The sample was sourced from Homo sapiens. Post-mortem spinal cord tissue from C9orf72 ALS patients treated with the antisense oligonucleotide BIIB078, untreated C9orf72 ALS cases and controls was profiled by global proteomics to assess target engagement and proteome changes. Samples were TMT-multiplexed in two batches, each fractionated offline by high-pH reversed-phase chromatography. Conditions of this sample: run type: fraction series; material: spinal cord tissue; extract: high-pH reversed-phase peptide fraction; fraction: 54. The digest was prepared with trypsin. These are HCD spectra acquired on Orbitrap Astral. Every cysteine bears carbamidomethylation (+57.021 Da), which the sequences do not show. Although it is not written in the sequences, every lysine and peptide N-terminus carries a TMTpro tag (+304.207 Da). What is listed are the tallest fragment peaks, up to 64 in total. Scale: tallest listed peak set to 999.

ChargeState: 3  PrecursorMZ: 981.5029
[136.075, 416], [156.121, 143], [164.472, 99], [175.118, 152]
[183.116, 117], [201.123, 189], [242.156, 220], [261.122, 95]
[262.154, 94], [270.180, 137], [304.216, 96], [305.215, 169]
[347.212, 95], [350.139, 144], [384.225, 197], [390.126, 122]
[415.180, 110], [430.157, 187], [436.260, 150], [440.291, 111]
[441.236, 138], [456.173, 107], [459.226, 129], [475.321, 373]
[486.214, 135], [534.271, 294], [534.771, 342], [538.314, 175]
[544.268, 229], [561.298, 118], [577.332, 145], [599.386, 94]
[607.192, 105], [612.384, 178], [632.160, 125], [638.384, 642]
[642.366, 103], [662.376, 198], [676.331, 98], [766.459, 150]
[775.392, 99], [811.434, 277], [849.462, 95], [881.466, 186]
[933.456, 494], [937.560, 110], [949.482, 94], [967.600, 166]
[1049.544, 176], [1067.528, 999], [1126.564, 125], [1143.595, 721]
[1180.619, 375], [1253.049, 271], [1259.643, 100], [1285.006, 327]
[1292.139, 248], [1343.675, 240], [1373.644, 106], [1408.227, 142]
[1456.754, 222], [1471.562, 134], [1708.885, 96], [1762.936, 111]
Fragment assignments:
m/z 136.08: immonium Y
m/z 175.12: y1
m/z 201.12: internal LS
m/z 262.15: y2
m/z 305.22: whole tag
m/z 415.18: internal DADI
m/z 430.16: internal QDAD
m/z 475.32: b2
m/z 544.27: y5-NH3
m/z 561.30: y5
m/z 638.38: b3
m/z 676.33: y6
m/z 775.39: y7
m/z 881.47: b5
m/z 933.46: y9
m/z 1067.53: b7
m/z 1126.56: y11-NH3
m/z 1143.60: y11
m/z 1180.62: b8
m/z 1343.68: b9
m/z 1373.64: y13
m/z 1456.75: b10
Likeliest peptide: AVYQDADIYLLDDPLSAVDAEVSR 99%
Calculated mass: 2941.4881 Da
Precursor mass error: -0.4 ppm
Matched intensity: 49%
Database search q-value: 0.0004
Order taken from the database: A1-V2, Q4-D5, A6-D7, P14-L15, S16-A17, A20-V22